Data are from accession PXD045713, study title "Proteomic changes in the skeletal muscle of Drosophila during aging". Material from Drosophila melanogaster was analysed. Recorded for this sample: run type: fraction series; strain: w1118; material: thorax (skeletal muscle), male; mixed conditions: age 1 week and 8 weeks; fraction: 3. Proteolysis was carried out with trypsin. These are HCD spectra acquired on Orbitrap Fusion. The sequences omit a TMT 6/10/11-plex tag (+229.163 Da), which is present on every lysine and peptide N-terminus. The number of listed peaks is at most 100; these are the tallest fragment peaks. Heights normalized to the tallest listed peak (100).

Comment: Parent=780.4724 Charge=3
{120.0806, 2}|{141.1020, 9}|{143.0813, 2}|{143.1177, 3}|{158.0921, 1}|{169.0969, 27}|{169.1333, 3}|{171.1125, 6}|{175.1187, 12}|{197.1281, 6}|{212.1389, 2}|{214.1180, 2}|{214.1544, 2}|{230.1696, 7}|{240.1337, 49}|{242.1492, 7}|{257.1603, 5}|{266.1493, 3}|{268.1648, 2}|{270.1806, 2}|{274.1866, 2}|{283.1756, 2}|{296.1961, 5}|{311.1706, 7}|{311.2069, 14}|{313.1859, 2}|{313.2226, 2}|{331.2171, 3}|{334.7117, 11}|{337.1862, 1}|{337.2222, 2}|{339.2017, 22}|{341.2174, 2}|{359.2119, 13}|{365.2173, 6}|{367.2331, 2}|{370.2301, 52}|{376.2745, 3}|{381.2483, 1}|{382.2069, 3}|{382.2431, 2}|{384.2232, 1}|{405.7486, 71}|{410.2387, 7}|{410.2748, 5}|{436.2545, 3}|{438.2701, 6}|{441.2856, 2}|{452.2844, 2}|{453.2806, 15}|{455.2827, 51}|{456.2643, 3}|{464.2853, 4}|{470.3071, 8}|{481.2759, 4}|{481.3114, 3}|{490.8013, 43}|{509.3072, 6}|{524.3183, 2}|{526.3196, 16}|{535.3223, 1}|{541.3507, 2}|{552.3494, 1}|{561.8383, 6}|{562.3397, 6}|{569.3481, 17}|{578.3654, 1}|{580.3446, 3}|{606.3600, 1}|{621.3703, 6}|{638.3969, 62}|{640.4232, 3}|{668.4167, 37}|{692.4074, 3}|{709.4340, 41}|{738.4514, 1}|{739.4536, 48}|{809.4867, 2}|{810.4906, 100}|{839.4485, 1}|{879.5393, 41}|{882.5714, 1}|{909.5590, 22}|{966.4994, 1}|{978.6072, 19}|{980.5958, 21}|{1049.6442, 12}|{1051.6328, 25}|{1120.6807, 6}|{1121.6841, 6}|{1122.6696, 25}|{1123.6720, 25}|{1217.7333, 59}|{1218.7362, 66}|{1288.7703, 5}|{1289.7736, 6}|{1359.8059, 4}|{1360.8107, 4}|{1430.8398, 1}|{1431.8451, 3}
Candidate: EPLVAAVAAAPAAVVAAPAPVVR 99%
PTMs: only the fixed ones
Error: +0.6 ppm
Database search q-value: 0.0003
Order not shown by the fragments: V15-A16, P18-A19, P20-V21
Ion assignments:
| m/z | ion |
|---|---|
| 175.1187 | y1 |
| 274.1866 | y2 |
| 470.3071 | y4 |
| 638.3969 | y6 |
| 709.4340 | y7 |
| 879.5393 | y9 |
| 978.6072 | y10 |
| 1049.6442 | y11 |
| 1120.6807 | y12 |
| 1217.7333 | y13 |
| 1288.7703 | y14 |
| 1359.8059 | y15 |
| 1430.8398 | y16 |
| 359.2119 | b1 |
| 456.2643 | b2 |
| 569.3481 | b3 |
| 668.4167 | b4 |
| 739.4536 | b5 |
| 810.4906 | b6 |
| 909.5590 | b7 |
| 980.5958 | b8 |
| 1051.6328 | b9 |
| 1122.6696 | b10 |
| 158.0921 | y1-NH3 |
| 257.1603 | y2-NH3 |
| 453.2806 | y4-NH3 |
| 524.3183 | y5-NH3 |
| 621.3703 | y6-NH3 |
| 692.4074 | y7-NH3 |
| 331.2171 | a1 |
| 640.4232 | a4 |
| 141.1020 | internal AP-CO |
| 143.0813 | internal AA |
| 143.1177 | internal VA-CO |
| 169.0969 | internal AP |
| 169.1333 | internal PV-CO |
| 171.1125 | internal VA |
| 197.1281 | internal PV |
| 214.1180 | internal AAA |
| 240.1337 | internal AAP |
| 242.1492 | internal VAA |
| 266.1493 | internal PAP |
| 268.1648 | internal APV |
| 270.1806 | internal AVV |
| 296.1961 | internal PVV |
| 311.1706 | internal AAAP |
| 313.1859 | internal AAVA |
| 337.1862 | internal APAP |
| 339.2017 | internal PAAV |
| 341.2174 | internal VAAV |
| 365.2173 | internal PAPV |
| 367.2331 | internal APVV |
| 381.2483 | internal PLVA |
| 438.2701 | internal PAAVV |
| 452.2844 | internal PLVAA |
| 464.2853 | internal PAPVV |
| 509.3072 | internal PAAVVA |
| 230.1696 | tag ion |
| 1121.6841 | y12 13C |
| 1123.6720 | b10 13C |
| 1218.7362 | y13 13C |
| 1289.7736 | y14 13C |
| 1360.8107 | y15 13C |